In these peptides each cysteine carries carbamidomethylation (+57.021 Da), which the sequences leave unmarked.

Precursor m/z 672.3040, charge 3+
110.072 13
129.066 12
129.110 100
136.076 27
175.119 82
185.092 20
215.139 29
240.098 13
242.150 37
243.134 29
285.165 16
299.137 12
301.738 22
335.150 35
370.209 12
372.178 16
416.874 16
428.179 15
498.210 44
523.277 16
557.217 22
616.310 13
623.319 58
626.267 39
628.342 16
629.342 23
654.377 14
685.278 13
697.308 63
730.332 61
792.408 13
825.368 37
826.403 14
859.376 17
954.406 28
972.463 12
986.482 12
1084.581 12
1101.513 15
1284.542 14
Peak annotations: [(175.119, "y1"), (335.150, "y2"), (498.210, "y3"), (626.267, "y4"), (697.308, "y5"), (825.368, "y6"), (954.406, "y7"), (1284.542, "y11"), (242.150, "b2"), (370.209, "b3"), (616.310, "b5-H2O"), (185.092, "PS internal"), (299.137, "PSGG internal"), (428.179, "PSGGE internal"), (557.217, "PSGGEE internal"), (136.076, "imm. Y")]
Proposed peptide: IQQTYPSGGEEQAQYCR
Match confidence: very strong
PTMs: only the fixed ones; Chemical formula: C84H127N25O31S; Error: +2.5 ppm; Intensity explained: 47%; Bonds covered: 10 of 16; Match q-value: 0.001; Protein: Programmed cell death 6-interacting protein (PDCD6IP, Q8WUM4); Position in protein: 25-41; Observed mass: 2013.890 Da; Termini: one end was not made by the enzyme

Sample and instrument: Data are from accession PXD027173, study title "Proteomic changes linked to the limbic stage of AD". Source organism: Homo sapiens. The digest was prepared with trypsin. Acquisition details: instrument Q Exactive HF, fragmentation HCD.